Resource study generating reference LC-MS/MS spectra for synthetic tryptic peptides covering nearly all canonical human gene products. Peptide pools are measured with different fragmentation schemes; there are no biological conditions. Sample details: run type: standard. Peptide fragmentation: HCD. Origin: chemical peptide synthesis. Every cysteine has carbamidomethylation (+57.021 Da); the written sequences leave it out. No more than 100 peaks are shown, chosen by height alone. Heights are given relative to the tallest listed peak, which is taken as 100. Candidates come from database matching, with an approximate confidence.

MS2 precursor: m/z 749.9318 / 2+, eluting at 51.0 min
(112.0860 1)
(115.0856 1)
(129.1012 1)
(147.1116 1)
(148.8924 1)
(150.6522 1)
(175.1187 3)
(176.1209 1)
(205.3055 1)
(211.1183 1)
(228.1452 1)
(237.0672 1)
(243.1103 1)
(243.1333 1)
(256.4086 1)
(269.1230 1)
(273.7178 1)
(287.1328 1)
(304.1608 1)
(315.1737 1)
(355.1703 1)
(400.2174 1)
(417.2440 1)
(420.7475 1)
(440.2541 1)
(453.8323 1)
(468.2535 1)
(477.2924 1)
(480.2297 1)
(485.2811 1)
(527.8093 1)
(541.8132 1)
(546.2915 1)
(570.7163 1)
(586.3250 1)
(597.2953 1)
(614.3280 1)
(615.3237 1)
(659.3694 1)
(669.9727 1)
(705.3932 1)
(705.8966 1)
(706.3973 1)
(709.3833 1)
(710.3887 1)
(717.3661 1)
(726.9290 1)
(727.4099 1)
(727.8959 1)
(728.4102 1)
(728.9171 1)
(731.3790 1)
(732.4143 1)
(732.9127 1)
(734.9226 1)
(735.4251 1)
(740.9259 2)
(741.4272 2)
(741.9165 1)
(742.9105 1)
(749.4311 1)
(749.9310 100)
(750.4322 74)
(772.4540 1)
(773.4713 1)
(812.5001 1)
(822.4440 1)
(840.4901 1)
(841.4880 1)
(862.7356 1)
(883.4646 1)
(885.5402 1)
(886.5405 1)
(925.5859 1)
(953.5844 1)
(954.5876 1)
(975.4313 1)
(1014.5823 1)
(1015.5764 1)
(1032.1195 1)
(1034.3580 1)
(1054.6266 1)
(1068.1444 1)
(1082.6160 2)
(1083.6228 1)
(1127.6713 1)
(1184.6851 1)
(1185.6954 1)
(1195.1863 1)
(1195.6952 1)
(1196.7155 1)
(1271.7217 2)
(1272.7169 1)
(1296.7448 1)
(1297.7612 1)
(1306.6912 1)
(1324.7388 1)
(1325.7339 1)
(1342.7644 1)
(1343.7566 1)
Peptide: ARSGLELLLELER
Assignment confidence: firm, 99%
Alternatives: none in contention
Modifications: none | Chemical formula: C65H115N19O21 | Calculated monoisotopic mass: 1497.8515 Da | Error: -1.6 ppm
Assigned peaks:
y1 175.1187
y2 304.1608
y3 417.2440
y4 546.2915
y5 659.3694
y6 772.4540
y7 885.5402
y8 1014.5823
y9 1127.6713
y10 1184.6851
y11 1271.7217
b2 228.1452
b3 315.1737
b5 485.2811
b6 614.3280
b7 727.4099
b8 840.4901
b8^2+ 420.7475
b9 953.5844
b9^2+ 477.2924
b10 1082.6160
b10^2+ 541.8132
b11 1195.6952
b12 1324.7388
y2-17 287.1328
y3-17 400.2174
b2-17 211.1183
b4-17 355.1703
b5-17 468.2535
b6-17 597.2953
b7-17 710.3887
a8 812.5001
a9 925.5859
a10 1054.6266
a12 1296.7448
precursor-18^2+ 740.9259
precursor-17^2+ 741.4272
precursor^2+ 749.9310
int. LE 243.1333
immonium R-17 112.0860
y1 M+1 176.1209
b7 M+1 728.4102
precursor^2+ M+1 750.4322
b8 M+1 841.4880
y7 M+1 886.5405
b9 M+1 954.5876
b10 M+1 1083.6228
y10 M+1 1185.6954
y11 M+1 1272.7169
b12 M+1 1325.7339